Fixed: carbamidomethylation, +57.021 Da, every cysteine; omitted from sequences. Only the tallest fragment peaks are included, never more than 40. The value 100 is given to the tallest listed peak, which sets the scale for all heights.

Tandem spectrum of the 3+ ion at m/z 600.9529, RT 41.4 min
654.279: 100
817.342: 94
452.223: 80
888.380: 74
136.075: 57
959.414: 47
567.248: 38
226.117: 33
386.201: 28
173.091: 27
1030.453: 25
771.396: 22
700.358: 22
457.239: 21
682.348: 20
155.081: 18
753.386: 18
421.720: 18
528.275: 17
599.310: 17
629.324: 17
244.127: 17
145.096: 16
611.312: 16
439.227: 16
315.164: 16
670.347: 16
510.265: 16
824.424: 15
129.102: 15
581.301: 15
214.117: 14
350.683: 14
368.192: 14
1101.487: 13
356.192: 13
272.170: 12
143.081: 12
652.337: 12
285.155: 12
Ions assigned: 452.223 y4; 567.248 y5; 654.279 y6; 817.342 y7; 888.380 y8; 959.414 y9; 1030.453 y10; 1101.487 y11; 173.091 b2; 244.127 b3; 315.164 b4; 629.324 b8; 700.358 b9; 771.396 b10; 155.081 b2-18; 226.117 b3-18; 611.312 b8-18; 682.348 b9-18; 753.386 b10-18; 824.424 b11-18; 145.096 a2; 143.081 internal AA; 214.117 internal AAA; 285.155 internal AAAA; 136.075 imm Y
Leading candidate: ATAATAAAAAAAAYSDGYGR - near certain, 99%
PTMs: none
Calculated monoisotopic mass: 1799.8438 Da
Mass error: -3.9 ppm
Matched intensity: 77%
Bonds covered: 12 of 19
Protein: RNA binding protein fox-1 homolog 2 (RBFOX2, O43251)
Species: Homo sapiens
Measured neutral mass: 1799.837 Da
Stretches of unproven order: A1-T2, T5-A8, G17-R20

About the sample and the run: This sample is of Homo sapiens origin. Fragmentation was carried out by HCD.